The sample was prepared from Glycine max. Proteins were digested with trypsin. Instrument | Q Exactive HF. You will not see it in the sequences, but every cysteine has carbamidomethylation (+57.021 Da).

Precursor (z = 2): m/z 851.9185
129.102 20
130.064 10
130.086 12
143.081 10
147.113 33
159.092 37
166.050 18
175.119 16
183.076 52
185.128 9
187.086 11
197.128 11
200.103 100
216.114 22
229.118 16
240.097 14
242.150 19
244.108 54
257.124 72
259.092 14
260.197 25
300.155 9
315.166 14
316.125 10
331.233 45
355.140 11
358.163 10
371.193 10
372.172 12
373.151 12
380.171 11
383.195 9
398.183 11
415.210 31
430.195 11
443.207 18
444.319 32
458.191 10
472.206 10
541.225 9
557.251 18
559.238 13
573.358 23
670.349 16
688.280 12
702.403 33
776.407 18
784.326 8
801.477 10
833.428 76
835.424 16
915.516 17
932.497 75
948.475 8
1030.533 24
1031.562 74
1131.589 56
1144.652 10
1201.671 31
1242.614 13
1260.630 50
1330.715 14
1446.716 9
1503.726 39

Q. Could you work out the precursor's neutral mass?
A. Using (m/z − 1.00728) × 2, the mass is 1701.822 Da.

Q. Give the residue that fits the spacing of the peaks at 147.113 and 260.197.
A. The step is 113.084; leucine or isoleucine (L/I) has residue mass 113.084 and matches it.

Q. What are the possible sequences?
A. AQGWETDNVEEIALK
P(correct): 0.99

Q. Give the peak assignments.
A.
147.113 y1
260.197 y2
331.233 y3
444.319 y4
573.358 y5
702.403 y6
801.477 y7
915.516 y8
1030.533 y9
1131.589 y10
1260.630 y11
1446.716 y12
1503.726 y13
200.103 b2
257.124 b3
443.207 b4
129.102 y1-H2O
130.086 y1-NH3
1242.614 y11-H2O
183.076 b2-NH3
240.097 b3-NH3
415.210 a4
185.128 internal-IA
216.114 internal-GW-CO
229.118 internal-VE
244.108 internal-GW
259.092 internal-EE
355.140 internal-GWE-H2O
358.163 internal-VEE
373.151 internal-GWE
430.195 internal-TDNV
458.191 internal-DNVE
472.206 internal-NVEE
159.092 W immonium

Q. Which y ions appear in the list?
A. y1, y2, y3, y4, y5, y6, y7, y8, y9, y10, y11, y12 and y13.